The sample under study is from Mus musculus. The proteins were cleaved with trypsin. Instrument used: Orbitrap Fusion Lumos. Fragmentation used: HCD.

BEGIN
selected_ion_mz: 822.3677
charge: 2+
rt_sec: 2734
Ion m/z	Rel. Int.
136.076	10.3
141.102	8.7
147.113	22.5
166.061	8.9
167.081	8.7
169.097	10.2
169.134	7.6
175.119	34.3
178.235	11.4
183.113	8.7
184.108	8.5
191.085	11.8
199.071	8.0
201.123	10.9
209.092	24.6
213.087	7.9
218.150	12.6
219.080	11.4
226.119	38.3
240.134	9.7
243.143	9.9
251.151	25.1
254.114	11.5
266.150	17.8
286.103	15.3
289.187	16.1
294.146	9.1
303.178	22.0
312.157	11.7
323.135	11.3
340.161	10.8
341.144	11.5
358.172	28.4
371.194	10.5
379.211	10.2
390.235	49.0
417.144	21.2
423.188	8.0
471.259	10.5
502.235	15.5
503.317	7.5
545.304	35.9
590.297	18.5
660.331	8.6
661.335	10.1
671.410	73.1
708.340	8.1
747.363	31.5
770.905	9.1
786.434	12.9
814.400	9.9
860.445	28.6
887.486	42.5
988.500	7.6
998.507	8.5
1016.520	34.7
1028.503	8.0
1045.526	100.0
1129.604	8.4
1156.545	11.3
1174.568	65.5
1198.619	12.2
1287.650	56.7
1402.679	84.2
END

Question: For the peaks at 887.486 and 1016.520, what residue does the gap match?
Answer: A residue mass of 129.043, that of glutamate (E), matches the observed gap of 129.034.

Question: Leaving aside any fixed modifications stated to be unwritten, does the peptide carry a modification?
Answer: Yes, it has phosphorylation on S4.

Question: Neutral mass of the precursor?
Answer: It is 1642.721 Da, since (m/z − 1.00728) × 2 gives that value.

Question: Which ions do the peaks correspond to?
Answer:
147.113  y1 +K
218.150  y2 +A
289.187  y3 +A
390.235  y4 +T
503.317  y5 +I
671.410  y7 +PA
786.434  y8 +D
887.486  y9 +T
1016.520  y10 +E
1129.604  y11 +L
219.080  b2 +MS
201.123  y2-17
998.507  y10-18
1198.619  y12-98
417.144  b4-98
191.085  a2

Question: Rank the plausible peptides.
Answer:
1. MSES[+79.9663]LETDPAITAAK, 0.98
Another precursor seems to contribute: NKDLEGQLSDLEQR [z=2] - y1 175.119, b2 243.143, y2 303.178, b3 358.172, b4 471.259, y4 545.304, y5 660.331, y6 747.363, y7 860.445, y8 988.500, y9 1045.526, y10 1174.568, y11 1287.650, y12 1402.679